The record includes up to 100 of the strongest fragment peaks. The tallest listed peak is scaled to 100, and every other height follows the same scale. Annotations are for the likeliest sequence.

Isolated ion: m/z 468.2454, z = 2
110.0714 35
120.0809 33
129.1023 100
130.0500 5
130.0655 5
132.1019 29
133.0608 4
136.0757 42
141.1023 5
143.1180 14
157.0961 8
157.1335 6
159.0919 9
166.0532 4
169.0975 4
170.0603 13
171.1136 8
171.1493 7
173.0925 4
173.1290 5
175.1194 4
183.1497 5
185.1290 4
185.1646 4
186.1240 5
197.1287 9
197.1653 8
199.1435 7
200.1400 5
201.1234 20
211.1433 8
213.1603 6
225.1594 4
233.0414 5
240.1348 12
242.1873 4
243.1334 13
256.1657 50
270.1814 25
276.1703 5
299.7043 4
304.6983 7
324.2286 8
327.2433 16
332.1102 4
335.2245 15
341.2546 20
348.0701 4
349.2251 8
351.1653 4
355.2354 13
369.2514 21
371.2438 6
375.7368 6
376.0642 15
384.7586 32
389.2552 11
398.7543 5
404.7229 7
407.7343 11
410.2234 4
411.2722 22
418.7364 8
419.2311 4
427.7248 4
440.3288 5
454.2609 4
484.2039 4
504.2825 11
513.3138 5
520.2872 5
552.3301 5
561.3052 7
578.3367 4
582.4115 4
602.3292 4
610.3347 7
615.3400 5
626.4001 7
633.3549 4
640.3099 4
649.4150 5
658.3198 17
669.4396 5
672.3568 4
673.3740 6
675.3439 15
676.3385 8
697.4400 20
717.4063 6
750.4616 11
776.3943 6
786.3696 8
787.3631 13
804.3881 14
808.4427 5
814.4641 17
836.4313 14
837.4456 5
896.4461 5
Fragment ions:
mz,ion
120.08,imm(F)
132.10,y1
243.13,y2-H2O
276.17,b2
371.24,b3-H2O
389.26,b3
504.28,b4
561.31,b5
658.32,b6-NH3
675.34,b6
776.39,a7
786.37,b7-H2O
787.36,b7-NH3
804.39,b7
Plausible peptides:
* KFLDGNEL (prob. 99%)
Calculated monoisotopic mass: 934.4760 Da
Intensity explained: 18%
Bonds covered: 6 of 7
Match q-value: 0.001
Measured neutral mass: 934.476 Da
Residues whose order the peaks leave open: K1-F2

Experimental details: Species in the dataset: Escherichia coli and Homo sapiens. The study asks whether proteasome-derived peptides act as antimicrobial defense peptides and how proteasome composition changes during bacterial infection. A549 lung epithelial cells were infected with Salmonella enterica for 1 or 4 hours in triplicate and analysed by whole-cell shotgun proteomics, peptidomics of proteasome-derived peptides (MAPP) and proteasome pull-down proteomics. Sample conditions: strain: A549; material: cells. Undigested sample; no protease applied. The spectra come from Orbitrap Exploris 480, and fragmentation was by HCD.